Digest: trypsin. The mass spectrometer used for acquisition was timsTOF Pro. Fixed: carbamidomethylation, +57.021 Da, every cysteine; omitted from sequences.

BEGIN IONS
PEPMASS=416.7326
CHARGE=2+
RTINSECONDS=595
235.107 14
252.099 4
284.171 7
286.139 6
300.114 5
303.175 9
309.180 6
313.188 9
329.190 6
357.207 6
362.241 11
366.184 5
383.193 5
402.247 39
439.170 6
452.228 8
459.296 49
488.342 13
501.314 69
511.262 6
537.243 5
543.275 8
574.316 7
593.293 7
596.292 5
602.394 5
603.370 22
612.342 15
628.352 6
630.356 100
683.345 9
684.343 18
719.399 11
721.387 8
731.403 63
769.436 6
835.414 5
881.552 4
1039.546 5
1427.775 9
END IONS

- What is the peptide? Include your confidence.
  1) TTEVVQR, probability 99%

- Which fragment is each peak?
  y2 303.175, y3 402.247, y4 501.314, y5-H2O 612.342, y5 630.356, y6 731.403